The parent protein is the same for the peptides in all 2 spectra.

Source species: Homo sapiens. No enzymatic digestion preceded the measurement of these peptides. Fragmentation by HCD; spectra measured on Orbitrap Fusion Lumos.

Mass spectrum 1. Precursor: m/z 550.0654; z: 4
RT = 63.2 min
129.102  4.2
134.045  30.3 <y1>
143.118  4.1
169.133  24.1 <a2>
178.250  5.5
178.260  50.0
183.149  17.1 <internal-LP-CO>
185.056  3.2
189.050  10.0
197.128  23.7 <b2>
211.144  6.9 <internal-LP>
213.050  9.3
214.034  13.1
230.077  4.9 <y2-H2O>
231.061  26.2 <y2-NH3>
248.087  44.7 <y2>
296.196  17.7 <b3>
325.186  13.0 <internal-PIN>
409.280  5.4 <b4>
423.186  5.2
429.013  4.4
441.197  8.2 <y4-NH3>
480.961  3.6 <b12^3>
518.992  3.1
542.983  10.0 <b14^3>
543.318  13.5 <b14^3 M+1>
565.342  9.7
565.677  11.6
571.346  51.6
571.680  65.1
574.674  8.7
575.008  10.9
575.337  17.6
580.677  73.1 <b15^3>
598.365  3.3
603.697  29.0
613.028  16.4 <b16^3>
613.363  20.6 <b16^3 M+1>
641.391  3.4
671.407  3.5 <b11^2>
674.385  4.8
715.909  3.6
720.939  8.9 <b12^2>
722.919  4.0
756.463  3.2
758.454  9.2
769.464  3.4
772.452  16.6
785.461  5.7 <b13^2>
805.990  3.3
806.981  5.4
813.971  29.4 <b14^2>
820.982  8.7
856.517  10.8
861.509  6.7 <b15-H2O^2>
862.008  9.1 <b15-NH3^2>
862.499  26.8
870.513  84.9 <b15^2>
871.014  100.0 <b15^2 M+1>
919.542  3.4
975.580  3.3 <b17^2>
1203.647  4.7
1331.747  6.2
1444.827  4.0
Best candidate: PVVIKNKTWKFVEGLPIND
Assignment confidence: high

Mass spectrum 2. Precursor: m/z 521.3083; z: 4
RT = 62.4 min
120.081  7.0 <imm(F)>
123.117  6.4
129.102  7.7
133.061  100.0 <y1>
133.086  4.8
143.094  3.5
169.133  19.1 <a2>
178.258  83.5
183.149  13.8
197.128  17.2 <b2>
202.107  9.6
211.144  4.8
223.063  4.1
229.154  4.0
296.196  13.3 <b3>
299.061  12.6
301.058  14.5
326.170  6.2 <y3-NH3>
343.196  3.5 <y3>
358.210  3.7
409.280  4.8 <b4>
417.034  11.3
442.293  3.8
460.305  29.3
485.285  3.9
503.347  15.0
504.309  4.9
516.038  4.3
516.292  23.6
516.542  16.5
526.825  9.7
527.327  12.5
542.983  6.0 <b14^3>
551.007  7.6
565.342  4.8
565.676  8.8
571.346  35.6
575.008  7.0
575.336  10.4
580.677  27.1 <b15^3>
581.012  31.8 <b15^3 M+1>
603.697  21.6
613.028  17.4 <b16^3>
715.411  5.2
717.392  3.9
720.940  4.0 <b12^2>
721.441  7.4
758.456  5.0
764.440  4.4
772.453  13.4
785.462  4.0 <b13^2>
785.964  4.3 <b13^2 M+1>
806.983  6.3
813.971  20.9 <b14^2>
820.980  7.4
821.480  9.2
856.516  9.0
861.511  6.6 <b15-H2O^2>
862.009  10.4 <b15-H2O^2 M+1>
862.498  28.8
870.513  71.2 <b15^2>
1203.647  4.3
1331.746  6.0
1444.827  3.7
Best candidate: PVVIKNKTWKFVEGLPIN
Assignment confidence: high

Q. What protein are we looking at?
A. Malate dehydrogenase, cytoplasmic (MDH1, P40925).

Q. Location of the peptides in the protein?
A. PVVIKNKTWKFVEGLPIN (289-306), PVVIKNKTWKFVEGLPIND (289-307).

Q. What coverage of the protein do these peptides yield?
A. 19/334 residues (6%).